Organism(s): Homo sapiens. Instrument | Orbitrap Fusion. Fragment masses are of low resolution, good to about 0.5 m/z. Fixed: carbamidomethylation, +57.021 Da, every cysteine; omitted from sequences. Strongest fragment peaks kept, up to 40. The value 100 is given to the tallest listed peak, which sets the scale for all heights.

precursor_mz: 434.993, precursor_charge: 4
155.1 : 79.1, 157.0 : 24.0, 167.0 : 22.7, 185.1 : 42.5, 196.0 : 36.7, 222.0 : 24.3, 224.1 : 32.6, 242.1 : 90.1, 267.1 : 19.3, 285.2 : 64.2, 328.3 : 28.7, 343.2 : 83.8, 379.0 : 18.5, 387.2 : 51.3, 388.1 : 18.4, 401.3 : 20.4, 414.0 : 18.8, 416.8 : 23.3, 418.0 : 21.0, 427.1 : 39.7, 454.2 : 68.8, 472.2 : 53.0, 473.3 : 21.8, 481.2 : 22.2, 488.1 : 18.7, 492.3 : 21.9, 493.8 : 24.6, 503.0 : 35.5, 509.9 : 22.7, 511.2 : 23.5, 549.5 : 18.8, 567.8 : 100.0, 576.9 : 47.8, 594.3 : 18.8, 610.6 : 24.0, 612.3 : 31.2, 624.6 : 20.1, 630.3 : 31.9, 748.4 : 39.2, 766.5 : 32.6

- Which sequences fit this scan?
  #1 K[Label:13C(6)15N(2)]R[Label:13C(6)15N(4)]PETK[Label:13C(6)15N(2)]PSSDLETSK[Label:13C(6)15N(2)] [99%]

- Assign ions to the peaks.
  155.1 y1; 242.1 y2; 285.2 b2-18; 343.2 y3; 472.2 y4; 473.3 y4+i; 576.9 b10^2; 612.3 b5-18; 630.3 b5; 748.4 b13^2 or b6-18; 766.5 b6

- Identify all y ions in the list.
  y1, y2, y3 and y4.

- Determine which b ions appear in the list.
  b5, b6 and b10.

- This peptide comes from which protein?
  Protein FAM114A2 (FAM114A2, Q9NRY5), residues 51 to 65.